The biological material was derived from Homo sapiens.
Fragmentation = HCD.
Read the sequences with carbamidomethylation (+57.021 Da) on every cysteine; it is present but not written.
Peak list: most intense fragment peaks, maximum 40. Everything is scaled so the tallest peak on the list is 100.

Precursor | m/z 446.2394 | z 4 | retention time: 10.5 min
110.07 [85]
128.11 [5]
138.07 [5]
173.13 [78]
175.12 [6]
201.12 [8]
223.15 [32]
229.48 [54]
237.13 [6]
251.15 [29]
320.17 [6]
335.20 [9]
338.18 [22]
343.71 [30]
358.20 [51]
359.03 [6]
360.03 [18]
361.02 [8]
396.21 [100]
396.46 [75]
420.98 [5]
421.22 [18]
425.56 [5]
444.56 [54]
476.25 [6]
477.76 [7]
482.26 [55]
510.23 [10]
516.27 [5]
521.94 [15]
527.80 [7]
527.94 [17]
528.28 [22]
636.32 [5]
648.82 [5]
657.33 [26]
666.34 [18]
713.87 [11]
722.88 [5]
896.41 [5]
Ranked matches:
  TVHLGSDTLGDRRAQR	0.90
PTMs: none | Precursor mass error: -0.4 ppm | Backbone bonds with an ion: 8 of 15 | Source protein: Kallikrein-7 (KLK7, P49862) | Taxon: Homo sapiens | Neutral mass: 1780.928 Da | Residues whose order the peaks leave open: S6-D7, T8-D11, R12-Q15
Labelled peaks:
- 396.21: y14 4+
- 110.07: imm. H
- 173.13: a2
- 396.46: y14 4+ isotope
- 482.26: y13 3+
- 444.56: y12 3+
- 229.48: y5 3+
- 358.20: y9 3+
- 223.15: internal HL-CO
- 343.71: y5 2+
- 251.15: internal HL
- 657.33: y12-H2O 2+
- 338.18: b3
- 528.28: y9-NH3 2+
- 666.34: y12 2+
- 421.22: y7-NH3 2+
- 527.94: y14 3+
- 713.87: y13-H2O 2+
- 335.20: y5-NH3 2+
- 201.12: b2
- 527.80: y9-H2O 2+
- 477.76: y8-NH3 2+
- 175.12: y1
- 320.17: b3-H2O
- 237.13: internal VH
- 722.88: y13 2+
- 420.98: y15 4+
- 425.56: y11 3+